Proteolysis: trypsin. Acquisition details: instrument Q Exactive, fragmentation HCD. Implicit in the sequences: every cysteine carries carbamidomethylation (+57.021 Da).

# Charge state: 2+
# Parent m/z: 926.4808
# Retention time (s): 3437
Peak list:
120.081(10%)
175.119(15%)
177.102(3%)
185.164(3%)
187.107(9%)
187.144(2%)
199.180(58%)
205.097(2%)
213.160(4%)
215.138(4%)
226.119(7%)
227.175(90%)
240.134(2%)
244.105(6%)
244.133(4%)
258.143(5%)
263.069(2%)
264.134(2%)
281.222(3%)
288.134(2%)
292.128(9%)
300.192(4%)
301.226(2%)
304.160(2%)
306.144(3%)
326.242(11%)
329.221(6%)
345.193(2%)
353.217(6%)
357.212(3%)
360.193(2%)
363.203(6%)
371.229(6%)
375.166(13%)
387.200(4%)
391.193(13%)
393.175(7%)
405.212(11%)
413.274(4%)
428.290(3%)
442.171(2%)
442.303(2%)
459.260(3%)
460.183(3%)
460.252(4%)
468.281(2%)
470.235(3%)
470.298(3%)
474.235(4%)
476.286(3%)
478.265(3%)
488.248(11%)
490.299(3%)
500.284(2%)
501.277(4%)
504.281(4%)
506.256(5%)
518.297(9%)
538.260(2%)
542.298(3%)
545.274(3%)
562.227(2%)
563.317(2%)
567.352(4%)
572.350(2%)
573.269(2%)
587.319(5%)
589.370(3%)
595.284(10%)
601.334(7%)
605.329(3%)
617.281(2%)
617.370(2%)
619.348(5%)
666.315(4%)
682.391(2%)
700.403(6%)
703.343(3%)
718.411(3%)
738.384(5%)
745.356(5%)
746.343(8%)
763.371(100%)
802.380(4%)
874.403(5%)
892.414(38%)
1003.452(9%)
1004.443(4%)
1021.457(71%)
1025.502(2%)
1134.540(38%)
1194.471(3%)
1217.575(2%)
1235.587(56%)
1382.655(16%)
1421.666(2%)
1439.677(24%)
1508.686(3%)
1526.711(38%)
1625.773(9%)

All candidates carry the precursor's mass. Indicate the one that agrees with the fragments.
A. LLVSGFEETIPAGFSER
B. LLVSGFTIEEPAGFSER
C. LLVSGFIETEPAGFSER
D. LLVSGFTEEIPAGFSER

Choice B (LLVSGFTIEEPAGFSER).

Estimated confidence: almost certain
Peak labels: 175.119 (y1); 304.160 (y2); 391.193 (y3); 538.260 (y4); 595.284 (y5); 666.315 (y6); 763.371 (y7); 892.414 (y8); 1021.457 (y9); 1134.540 (y10); 1235.587 (y11); 1382.655 (y12); 1439.677 (y13); 1526.711 (y14); 1625.773 (y15); 227.175 (b2); 326.242 (b3); 413.274 (b4); 470.298 (b5); 617.370 (b6); 718.411 (b7); 745.356 (y7-H2O); 746.343 (y7-NH3); 874.403 (y8-H2O); 1003.452 (y9-H2O); 1217.575 (y11-H2O); 1421.666 (y13-H2O); 1508.686 (y14-H2O); 700.403 (b7-H2O); 199.180 (a2); 442.303 (a5); 589.370 (a6); 177.102 (int(GF-CO)); 185.164 (int(LV-CO)); 187.107 (int(VS)); 187.144 (int(TI-CO)); 205.097 (int(GF)); 213.160 (int(LV)); 215.138 (int(TI)); 226.119 (int(PAG)); 288.134 (int(GFT-H2O)); 292.128 (int(SGF)); 300.192 (int(LVS)); 306.144 (int(GFT)); 357.212 (int(LVSG)); 393.175 (int(SGFT)); 120.081 (imm. F)